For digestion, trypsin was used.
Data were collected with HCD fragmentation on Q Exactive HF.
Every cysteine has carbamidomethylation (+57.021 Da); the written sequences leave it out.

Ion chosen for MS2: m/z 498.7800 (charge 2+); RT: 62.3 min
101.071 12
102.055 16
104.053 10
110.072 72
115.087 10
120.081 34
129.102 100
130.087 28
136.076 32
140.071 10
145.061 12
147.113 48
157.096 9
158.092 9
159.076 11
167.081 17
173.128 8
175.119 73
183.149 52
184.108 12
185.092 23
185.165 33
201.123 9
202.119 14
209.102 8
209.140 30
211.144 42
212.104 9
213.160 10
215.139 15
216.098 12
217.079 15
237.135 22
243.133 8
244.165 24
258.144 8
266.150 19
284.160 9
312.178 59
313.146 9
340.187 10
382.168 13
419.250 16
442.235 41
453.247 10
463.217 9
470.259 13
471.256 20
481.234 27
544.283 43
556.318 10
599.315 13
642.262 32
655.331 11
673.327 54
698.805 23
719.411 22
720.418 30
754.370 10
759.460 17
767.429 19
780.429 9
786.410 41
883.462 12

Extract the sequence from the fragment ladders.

Precursor (2+) at m/z 498.7800: neutral mass 995.545 Da.

y ions read from the C-terminal end; the starting point is water plus a proton (19.018):
y1 147.113: +128.095 = K
y2 244.165: +97.052 = P
y4 544.283: +300.118 = a mass that would fit H + Y, or N + W
y5 673.327: +129.044 = E
y6 786.410: +113.083 = L/I
y7 883.462: +97.052 = P
From the final y ion to the whole peptide (MH+): 113.09 = L/I

Reading, N- to C-terminus: LPLE[gap 300.118]PK (unresolved stretches are given as masses). Mass does not tell L from I, so L stands for either.

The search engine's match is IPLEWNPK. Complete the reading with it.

300.118: WN, 300.122 by calculation
Whole peptide: calculated 995.544 Da, measured 995.545.

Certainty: confident
Ion assignments:
147.113: y1
244.165: y2
544.283: y4
673.327: y5
786.410: y6
883.462: y7
442.235: y7²⁺
211.144: b2
129.102: y1-H2O
130.087: y1-NH3
183.149: a2
340.187: int. PLE
102.055: imm E